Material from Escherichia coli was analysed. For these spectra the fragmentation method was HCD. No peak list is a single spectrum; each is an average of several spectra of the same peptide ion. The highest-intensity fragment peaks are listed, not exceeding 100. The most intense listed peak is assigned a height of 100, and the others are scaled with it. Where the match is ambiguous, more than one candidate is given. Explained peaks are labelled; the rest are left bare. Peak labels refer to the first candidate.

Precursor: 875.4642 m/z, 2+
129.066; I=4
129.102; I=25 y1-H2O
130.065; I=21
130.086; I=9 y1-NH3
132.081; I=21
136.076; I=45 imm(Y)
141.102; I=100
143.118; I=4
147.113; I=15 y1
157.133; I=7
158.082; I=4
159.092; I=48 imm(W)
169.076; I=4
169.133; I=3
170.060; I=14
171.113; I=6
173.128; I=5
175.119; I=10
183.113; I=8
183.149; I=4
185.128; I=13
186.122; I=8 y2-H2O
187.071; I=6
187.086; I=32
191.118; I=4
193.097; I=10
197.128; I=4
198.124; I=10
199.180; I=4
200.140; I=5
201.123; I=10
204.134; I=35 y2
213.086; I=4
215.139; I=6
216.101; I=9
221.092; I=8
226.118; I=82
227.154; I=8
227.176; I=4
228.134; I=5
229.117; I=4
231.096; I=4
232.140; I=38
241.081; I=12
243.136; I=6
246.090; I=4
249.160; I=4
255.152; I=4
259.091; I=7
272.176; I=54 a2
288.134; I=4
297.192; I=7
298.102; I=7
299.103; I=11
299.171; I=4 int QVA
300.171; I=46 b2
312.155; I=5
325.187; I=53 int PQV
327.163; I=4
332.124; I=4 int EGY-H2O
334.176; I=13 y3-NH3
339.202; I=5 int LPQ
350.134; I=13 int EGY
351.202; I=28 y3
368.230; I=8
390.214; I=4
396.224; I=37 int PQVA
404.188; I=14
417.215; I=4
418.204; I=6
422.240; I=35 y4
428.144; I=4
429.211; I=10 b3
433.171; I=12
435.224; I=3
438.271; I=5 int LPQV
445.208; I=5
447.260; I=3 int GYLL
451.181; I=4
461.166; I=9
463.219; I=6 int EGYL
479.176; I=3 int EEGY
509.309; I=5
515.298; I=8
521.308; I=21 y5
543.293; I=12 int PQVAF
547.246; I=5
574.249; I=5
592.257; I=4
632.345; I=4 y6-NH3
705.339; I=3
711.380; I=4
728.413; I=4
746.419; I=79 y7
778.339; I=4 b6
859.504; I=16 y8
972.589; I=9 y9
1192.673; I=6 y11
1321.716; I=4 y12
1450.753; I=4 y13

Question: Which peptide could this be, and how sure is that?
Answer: LWEEGYLLPQVAFGK
Reliability: very strong
Other contenders: none in contention

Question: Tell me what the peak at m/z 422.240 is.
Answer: The peak at m/z 422.240 is y4: the last 4 residues (AFGK), charge 1+.

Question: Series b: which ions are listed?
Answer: b2, b3 and b6.